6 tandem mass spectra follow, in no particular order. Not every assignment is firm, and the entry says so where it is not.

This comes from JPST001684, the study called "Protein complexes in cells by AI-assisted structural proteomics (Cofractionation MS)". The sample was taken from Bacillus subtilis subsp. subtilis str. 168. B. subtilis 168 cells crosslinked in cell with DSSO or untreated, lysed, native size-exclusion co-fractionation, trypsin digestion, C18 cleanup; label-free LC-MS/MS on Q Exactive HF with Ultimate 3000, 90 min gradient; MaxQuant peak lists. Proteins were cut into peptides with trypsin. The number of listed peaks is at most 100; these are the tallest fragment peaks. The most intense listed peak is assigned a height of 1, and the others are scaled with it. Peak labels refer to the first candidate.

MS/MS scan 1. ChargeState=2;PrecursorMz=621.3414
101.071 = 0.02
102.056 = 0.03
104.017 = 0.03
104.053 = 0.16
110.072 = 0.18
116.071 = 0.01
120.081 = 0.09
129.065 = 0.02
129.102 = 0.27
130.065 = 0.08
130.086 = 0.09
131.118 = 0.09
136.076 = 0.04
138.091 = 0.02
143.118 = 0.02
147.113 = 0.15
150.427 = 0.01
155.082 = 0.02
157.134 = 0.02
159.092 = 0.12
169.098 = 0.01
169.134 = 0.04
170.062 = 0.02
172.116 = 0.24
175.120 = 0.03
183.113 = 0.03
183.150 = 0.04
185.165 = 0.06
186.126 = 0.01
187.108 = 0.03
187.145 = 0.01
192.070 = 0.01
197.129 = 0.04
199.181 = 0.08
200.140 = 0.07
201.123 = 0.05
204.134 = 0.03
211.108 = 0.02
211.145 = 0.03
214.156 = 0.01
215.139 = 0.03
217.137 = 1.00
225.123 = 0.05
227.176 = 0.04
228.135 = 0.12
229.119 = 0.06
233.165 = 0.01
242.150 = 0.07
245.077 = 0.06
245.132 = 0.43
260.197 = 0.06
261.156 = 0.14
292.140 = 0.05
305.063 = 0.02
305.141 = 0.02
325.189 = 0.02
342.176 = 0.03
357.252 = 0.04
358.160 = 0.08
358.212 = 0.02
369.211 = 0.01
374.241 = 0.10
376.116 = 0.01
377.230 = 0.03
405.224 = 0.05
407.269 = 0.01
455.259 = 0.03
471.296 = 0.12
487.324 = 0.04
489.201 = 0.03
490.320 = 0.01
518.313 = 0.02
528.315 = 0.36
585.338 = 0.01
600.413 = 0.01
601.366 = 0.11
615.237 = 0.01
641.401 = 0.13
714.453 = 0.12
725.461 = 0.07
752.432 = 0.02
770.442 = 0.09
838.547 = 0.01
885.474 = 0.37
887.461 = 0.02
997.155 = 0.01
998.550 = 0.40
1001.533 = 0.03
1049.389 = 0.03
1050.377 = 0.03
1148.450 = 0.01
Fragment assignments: no assignments
Peptide call: no peptide assigned

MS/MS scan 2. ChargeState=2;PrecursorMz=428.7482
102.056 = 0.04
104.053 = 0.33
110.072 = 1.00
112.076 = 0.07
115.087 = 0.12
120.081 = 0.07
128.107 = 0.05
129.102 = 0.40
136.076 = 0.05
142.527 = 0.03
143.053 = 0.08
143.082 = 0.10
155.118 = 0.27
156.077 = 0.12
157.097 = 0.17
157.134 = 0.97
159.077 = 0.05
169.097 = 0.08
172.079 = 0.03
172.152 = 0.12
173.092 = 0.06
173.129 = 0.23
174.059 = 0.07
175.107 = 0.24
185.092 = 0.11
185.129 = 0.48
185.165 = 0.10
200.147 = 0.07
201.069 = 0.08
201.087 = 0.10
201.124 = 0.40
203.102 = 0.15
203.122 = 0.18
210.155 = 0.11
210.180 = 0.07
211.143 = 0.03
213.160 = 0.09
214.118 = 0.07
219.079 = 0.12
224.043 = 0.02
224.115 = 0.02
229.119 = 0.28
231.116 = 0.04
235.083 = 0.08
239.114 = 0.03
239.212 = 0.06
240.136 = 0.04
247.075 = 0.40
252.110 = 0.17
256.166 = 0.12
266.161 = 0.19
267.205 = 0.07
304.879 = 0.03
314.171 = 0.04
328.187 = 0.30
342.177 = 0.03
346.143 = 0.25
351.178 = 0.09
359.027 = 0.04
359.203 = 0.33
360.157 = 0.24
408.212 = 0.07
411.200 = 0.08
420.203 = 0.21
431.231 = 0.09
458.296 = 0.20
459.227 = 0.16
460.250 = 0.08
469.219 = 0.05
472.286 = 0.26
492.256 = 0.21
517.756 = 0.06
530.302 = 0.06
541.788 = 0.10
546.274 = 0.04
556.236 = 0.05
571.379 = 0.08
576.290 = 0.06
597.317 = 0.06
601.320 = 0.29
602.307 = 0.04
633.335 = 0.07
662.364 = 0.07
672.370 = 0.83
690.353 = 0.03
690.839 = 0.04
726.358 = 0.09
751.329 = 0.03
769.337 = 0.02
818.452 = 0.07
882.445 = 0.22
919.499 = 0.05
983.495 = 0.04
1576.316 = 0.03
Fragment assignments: y(3) +PSR 359.203, y(4) +L 472.286, y(5) +E 601.320, y(6) +A 672.370, b(2) +AL 185.129, b(3) +A 256.166, y(3)-NH3 342.177, a(2) 157.134, internal LAE 314.171, imm. E 102.056
Peptide call: ALAELPSR
Confidence: tentative, 60%
Other candidates: nothing close

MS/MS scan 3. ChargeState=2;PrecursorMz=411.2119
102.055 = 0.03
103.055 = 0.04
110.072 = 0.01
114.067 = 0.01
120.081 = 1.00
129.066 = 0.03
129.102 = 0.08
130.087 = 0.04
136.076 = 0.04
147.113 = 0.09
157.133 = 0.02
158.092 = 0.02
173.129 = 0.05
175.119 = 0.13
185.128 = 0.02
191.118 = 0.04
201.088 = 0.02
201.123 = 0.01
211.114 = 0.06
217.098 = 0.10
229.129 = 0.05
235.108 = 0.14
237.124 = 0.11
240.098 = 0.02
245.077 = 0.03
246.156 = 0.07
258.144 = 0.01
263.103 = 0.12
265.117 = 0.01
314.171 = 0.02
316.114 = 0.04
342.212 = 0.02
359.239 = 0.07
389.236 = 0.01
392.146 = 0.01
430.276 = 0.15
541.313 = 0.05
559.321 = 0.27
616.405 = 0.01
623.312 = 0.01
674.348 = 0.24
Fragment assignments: y(1) +R 175.119, y(2) +A 246.156, y(3) +I 359.239, y(4) +A 430.276, y(5) +E 559.321, y(6) +D 674.348, b(2) +FD 263.103, b(3) +E 392.146, y(1)-NH3 158.092, y(2)-NH3 229.129, y(3)-NH3 342.212, y(5)-H2O 541.313, a(2) 235.108, internal AI-CO 157.133, internal AI 185.128, internal EA 201.088, internal DE 245.077, internal EAI 314.171, internal DEA 316.114, imm. E 102.055, imm. F 120.081
Peptide call: FDEAIAR
Confidence: firm, 98%
Other candidates: nothing close
Modified residues: none
Molecular formula: C36H56N10O12
Error: +1.6 ppm
Residues the ladder does not order: none

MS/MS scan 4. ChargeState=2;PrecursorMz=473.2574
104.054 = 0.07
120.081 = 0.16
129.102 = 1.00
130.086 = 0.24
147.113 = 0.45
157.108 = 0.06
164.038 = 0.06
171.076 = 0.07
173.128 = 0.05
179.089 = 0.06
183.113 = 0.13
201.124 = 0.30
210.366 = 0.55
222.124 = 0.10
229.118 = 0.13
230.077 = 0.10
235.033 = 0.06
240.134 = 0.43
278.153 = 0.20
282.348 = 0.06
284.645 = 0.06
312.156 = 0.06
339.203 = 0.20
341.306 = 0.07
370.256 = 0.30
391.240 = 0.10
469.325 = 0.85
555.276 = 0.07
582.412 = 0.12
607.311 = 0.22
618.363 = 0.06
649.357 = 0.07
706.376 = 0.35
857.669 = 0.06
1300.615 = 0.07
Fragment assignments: y(1) +K 147.113, y(2) +M 278.153, y(3) +L 391.240, y(5) +TD 607.311, y(6) +V 706.376, b(2) +[-17.0265]-QK 240.134, b(3) +V 339.203, b(5) +TD 555.276, y(1)-H2O 129.102, y(1)-NH3 130.086, b(2)-H2O 222.124, imm. M 104.054
Peptide call: [-17.0265]-QKVTDLMK
Confidence: good, 95%
Other candidates: nothing close
Modified residues: cyclisation to pyroglutamate on the N-terminus
Molecular formula: C41H72N10O13S
Error: +0.2 ppm
Residues the ladder does not order: Q1-K2, T4-D5

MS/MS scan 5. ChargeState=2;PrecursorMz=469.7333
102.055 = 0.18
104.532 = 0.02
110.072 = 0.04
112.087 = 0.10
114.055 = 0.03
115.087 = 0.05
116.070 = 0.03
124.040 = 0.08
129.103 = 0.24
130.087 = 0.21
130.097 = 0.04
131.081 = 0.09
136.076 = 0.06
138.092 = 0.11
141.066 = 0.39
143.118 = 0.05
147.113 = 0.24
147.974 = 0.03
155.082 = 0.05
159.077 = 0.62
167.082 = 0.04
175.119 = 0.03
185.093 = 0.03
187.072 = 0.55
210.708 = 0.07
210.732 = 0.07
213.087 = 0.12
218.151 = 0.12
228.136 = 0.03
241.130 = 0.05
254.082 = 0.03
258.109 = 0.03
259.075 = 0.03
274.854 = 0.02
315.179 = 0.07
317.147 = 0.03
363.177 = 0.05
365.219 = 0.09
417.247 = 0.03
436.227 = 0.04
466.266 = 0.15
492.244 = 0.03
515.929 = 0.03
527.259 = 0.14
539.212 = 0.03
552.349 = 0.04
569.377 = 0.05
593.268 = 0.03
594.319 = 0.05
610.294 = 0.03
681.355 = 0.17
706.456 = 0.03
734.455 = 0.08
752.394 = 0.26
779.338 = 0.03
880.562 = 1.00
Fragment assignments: y(1) +K 147.113, y(2) +A 218.151, y(3) +F 365.219, y(4) +T 466.266, y(6) +SQ 681.355, y(7) +A 752.394, b(2) +GE 187.072, b(3) +A 258.109, y(1)-H2O 129.103, y(1)-NH3 130.087, a(2) 159.077, internal SQT 317.147, imm. E 102.055
Peptide call: GEASQTFAK
Confidence: firm, 99%
Other candidates: nothing close
Modified residues: none
Molecular formula: C40H63N11O15
Error: +1.6 ppm
Residues the ladder does not order: G1-E2, S4-Q5

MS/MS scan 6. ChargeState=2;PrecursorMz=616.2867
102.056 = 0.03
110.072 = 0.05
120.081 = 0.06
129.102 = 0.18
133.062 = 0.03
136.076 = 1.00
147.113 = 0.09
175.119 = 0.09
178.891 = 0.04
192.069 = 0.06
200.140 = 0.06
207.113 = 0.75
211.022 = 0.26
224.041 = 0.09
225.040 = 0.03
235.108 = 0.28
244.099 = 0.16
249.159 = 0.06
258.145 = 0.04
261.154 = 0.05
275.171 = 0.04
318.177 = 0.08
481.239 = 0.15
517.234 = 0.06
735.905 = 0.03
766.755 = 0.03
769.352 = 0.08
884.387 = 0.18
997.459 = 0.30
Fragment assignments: no assignments
Peptide call: no reliable match